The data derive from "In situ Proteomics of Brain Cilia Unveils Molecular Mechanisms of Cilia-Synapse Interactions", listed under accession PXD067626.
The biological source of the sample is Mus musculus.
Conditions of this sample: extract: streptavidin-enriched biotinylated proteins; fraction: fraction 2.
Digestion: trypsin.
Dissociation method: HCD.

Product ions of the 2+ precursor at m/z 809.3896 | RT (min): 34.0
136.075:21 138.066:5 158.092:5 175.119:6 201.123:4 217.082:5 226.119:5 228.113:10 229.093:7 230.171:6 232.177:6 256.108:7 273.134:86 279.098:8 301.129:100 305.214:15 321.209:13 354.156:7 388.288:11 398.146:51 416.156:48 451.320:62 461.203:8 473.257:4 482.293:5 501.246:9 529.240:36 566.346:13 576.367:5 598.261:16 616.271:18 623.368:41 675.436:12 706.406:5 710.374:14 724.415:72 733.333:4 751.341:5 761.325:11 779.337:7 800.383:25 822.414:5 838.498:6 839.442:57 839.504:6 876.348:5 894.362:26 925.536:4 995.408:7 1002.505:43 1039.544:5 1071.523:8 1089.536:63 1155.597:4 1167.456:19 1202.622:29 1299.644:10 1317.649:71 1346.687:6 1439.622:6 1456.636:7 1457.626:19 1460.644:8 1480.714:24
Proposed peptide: HYDLSYDTGDK(+304.21), 99%
Modifications: a TMTpro tag on K11
Monoisotopic mass: 1616.7643 Da
Precursor error: +0.2 ppm
Share of listed intensity explained: 83%
What each peak is: b(2) = 301.129; a(2) = 273.134; y(4) = 724.415; y(9) = 1317.649; y(7) = 1089.536; y(1) = 451.320; y(5) = 839.442; b(3)-H2O = 398.146; b(3) = 416.156; y(6) = 1002.505; y(3) = 623.368; b(4) = 529.240; y(8) = 1202.622; b(7) = 894.362; prec-H2O²⁺ = 800.383; y(10) = 1480.714; Imm-Y = 136.075; b(10) = 1167.456; b(5) = 616.271; b(5)-H2O = 598.261; intact tag = 305.214; y(2) = 566.346; b(6)-H2O = 761.325; y(9)-H2O = 1299.644; a(4) = 501.246; int(YD) = 279.098; y(7)-H2O = 1071.523; b(8) = 995.408; b(6) = 779.337; int(DT) = 217.082; b(7)-H2O = 876.348; a(6) = 751.341; y(4)-H2O = 706.406; y(5)-NH3 = 822.414; int(LS) = 201.123